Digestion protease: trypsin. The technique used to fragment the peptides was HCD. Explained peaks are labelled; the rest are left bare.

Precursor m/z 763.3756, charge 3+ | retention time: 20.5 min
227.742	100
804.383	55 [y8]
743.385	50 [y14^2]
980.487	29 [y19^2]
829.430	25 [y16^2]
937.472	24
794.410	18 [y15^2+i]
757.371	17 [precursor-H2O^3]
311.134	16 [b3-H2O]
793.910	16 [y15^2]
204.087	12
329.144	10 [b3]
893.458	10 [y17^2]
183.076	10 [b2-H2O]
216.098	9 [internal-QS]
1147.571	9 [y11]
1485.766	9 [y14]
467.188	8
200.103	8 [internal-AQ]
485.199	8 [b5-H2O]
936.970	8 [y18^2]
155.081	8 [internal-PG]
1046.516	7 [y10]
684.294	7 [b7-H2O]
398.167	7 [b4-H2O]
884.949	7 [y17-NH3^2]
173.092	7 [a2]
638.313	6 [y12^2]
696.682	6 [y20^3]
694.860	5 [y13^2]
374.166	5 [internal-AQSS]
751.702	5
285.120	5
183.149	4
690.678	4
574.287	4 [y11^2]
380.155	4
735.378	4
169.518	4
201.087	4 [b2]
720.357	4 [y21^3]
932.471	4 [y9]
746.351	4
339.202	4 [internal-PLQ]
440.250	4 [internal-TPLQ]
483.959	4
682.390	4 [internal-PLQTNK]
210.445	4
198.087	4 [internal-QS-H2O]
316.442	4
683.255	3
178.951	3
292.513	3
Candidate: EAQSSQATPLQTNKPGSSEATR, very strong, 99%
Modified residues: none
Monoisotopic mass: 2287.1040 Da
Precursor neutral mass: 2287.105 Da
Residues whose order the peaks leave open: P15-R22